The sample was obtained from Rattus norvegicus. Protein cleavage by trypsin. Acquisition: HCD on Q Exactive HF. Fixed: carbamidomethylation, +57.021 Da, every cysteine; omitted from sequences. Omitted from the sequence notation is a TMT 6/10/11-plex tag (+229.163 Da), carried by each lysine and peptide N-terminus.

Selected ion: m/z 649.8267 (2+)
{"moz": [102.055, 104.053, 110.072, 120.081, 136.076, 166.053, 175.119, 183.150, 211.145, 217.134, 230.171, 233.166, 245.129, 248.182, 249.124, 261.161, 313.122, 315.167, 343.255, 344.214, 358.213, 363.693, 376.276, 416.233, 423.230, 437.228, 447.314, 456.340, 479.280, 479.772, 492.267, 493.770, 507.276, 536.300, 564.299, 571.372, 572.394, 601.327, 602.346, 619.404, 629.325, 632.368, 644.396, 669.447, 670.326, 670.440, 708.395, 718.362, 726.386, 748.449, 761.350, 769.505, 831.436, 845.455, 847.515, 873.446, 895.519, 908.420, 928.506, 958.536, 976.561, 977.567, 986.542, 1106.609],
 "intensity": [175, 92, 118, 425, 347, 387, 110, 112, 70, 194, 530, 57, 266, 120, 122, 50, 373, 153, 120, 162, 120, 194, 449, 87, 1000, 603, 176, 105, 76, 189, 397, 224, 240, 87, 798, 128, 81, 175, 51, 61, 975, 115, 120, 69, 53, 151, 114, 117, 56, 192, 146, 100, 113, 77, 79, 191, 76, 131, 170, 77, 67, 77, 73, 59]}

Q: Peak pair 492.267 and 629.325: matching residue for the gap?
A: The two peaks differ by 137.058; this matches histidine (H), residue mass 137.059.

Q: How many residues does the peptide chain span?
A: Residue count: 8.

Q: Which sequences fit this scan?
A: FDHPFIFM[+15.9949] (firm)

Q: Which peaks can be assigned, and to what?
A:
y1	166.053
y2	313.122
y5	670.326
b2	492.267
b3	629.325
b4++	363.693
b5	873.446
b5++	437.228
b6++	493.770
y1-CH4SO	102.055
y2-CH4SO	249.124
a3	601.327
a5	845.455
internal PFI	358.213
immonium M	104.053
immonium H	110.072
immonium F	120.081
intact tag	230.171

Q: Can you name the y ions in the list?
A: y1, y2 and y5.

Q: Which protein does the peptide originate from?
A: Alpha-1-antiproteinase (Serpina1, P17475), residues 384 to 391.